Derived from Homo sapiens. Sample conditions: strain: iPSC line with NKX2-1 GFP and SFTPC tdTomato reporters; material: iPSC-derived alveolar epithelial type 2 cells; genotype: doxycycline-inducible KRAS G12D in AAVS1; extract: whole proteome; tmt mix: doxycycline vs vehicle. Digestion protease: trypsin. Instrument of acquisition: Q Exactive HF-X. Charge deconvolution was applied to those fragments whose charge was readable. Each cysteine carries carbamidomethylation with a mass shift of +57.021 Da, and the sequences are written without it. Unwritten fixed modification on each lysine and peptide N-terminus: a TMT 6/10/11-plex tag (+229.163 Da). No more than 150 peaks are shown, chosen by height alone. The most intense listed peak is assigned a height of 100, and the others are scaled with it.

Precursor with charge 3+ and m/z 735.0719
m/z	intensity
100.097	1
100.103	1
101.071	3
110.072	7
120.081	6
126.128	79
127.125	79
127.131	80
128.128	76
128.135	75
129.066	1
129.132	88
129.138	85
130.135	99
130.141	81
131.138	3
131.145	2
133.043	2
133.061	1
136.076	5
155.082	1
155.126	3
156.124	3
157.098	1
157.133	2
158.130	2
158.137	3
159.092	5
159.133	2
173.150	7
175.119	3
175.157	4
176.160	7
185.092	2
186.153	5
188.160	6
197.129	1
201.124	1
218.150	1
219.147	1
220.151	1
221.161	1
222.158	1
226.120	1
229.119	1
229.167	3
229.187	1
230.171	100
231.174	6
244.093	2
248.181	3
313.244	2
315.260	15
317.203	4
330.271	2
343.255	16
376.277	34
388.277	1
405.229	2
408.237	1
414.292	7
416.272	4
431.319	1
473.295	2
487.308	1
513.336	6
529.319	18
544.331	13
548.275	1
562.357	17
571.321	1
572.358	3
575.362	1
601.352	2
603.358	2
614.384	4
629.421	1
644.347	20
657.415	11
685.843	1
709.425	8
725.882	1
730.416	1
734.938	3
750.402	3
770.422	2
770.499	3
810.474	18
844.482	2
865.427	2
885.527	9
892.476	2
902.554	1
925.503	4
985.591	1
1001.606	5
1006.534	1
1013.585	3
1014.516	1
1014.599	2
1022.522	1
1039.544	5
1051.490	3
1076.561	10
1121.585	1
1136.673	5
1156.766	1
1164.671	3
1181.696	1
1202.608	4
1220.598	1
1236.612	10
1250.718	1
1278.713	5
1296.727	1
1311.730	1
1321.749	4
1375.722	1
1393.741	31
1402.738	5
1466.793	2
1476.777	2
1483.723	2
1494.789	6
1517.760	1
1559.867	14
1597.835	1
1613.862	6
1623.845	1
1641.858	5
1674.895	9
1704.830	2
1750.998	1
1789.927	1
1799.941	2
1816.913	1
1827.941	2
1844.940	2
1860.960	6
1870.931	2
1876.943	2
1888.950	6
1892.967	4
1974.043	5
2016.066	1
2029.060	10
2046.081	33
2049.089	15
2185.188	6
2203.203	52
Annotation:
y(1) +K: 376.277
y(2) +W: 562.357
y(3) +F: 709.425
y(4) +T: 810.474
y(5) +D: 925.503
y(6) +N: 1039.544
y(7) +Y: 1202.608
y(8) +K: 1559.867
y(9) +D: 1674.895
y(10) +D: 1789.927
y(11) +A: 1860.960
b(1) +I: 343.255
b(2) +A: 414.292
b(3) +D: 529.319
b(4) +D: 644.347
b(5) +K: 1001.606
b(6) +Y: 1164.671
b(7) +N: 1278.713
b(8) +D: 1393.741
b(9) +T: 1494.789
b(10) +F: 1641.858
b(11) +W: 1827.941
y(6)-NH3: 1022.522
b(8)-H2O: 1375.722
b(9)-H2O: 1476.777
b(10)-H2O: 1623.845
a(1): 315.260
a(6): 1136.673
a(7): 1250.718
a(9): 1466.793
a(10): 1613.862
a(11): 1799.941
precursor: 2203.203
internal DKYN: 750.402
immonium F: 120.081
immonium Y: 136.076
immonium W: 159.092
whole tag: 230.171
reporter ion: 126.128
reporter ion: 127.125
reporter ion: 127.131
reporter ion: 128.128
reporter ion: 128.135
reporter ion: 129.132
reporter ion: 129.138
reporter ion: 130.135
reporter ion: 130.141
reporter ion: 131.138
reporter ion: 131.145
whole tag M+1: 231.174
Proposed sequence: IADDKYNDTFWK - confident, 99%
PTMs: only the fixed ones; Theoretical neutral mass: 2202.1930 Da; Precursor mass error: +0.4 ppm; Explained intensity: 79%; Backbone bonds with an ion: 11 of 11; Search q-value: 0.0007; Protein: Endoplasmin (HSP90B1, P14625); Residues: 475-486; Organism: Homo sapiens